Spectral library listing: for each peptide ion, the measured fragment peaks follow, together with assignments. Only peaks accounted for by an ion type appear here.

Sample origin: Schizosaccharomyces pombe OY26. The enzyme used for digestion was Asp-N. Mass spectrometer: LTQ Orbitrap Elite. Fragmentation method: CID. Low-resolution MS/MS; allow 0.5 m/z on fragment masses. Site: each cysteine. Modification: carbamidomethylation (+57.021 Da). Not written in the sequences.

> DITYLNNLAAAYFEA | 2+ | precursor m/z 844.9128
m/z = 366.1, ab = 0.215, assignment = y3
m/z = 475.2, ab = 0.086, assignment = b4-18
m/z = 493.2, ab = 0.056, assignment = b4
m/z = 511.1, ab = 0.145, assignment = y4-18
m/z = 529.2, ab = 0.365, assignment = y4
m/z = 530.3, ab = 0.083, assignment = y4 isotope
m/z = 588.3, ab = 0.045, assignment = b5-18
m/z = 600.2, ab = 0.192, assignment = y5
m/z = 606.2, ab = 0.108, assignment = b5
m/z = 671.2, ab = 0.253, assignment = y6
m/z = 720.5, ab = 0.069, assignment = b6
m/z = 742.2, ab = 0.248, assignment = y7
m/z = 743.3, ab = 0.090, assignment = y7 isotope
m/z = 930.5, ab = 0.076, assignment = b8-17
m/z = 931.4, ab = 0.044, assignment = b8-17 isotope
m/z = 947.4, ab = 0.316, assignment = b8
m/z = 948.5, ab = 0.046, assignment = b8 isotope
m/z = 969.3, ab = 0.119, assignment = y9
m/z = 1000.5, ab = 0.047, assignment = b9-18
m/z = 1001.4, ab = 0.123, assignment = b9-17
m/z = 1018.5, ab = 0.293, assignment = b9
m/z = 1019.4, ab = 0.081, assignment = b9 isotope
m/z = 1071.4, ab = 0.068, assignment = b10-18
m/z = 1072.4, ab = 0.117, assignment = b10-17
m/z = 1083.4, ab = 0.147, assignment = y10
m/z = 1084.6, ab = 0.091, assignment = y10 isotope
m/z = 1089.5, ab = 0.346, assignment = b10
m/z = 1090.7, ab = 0.091, assignment = b10 isotope
m/z = 1142.5, ab = 0.071, assignment = b11-18
m/z = 1143.5, ab = 0.206, assignment = b11-17
m/z = 1144.7, ab = 0.050, assignment = b11-17 isotope
m/z = 1160.5, ab = 1.000, assignment = b11
m/z = 1161.5, ab = 0.336, assignment = b11 isotope
m/z = 1196.5, ab = 0.092, assignment = y11
m/z = 1305.6, ab = 0.034, assignment = b12-18
m/z = 1306.6, ab = 0.119, assignment = b12-17
m/z = 1307.6, ab = 0.035, assignment = b12-17 isotope
m/z = 1323.6, ab = 0.560, assignment = b12
m/z = 1324.6, ab = 0.285, assignment = b12 isotope
m/z = 1359.5, ab = 0.035, assignment = y12
m/z = 1453.6, ab = 0.035, assignment = b13-17
m/z = 1470.6, ab = 0.120, assignment = b13
m/z = 1471.8, ab = 0.052, assignment = b13 isotope
Match probability: 99%

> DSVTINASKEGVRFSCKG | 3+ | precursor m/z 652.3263
m/z = 385.2, ab = 0.101, assignment = b4-18
m/z = 403.2, ab = 0.046, assignment = b4
m/z = 585.3, ab = 0.210, assignment = y16(3+)
m/z = 598.2, ab = 0.036, assignment = y5
m/z = 614.3, ab = 0.172, assignment = y17(3+)
m/z = 711.8, ab = 0.082, assignment = y13-17(2+) or y13-18(2+)
m/z = 720.8, ab = 0.589, assignment = y13(2+)
m/z = 754.4, ab = 0.040, assignment = y6
m/z = 777.4, ab = 0.450, assignment = y14(2+)
m/z = 827.9, ab = 1.000, assignment = y15(2+)
m/z = 877.4, ab = 0.158, assignment = y16(2+)
m/z = 910.4, ab = 0.031, assignment = y8
Match probability: 99%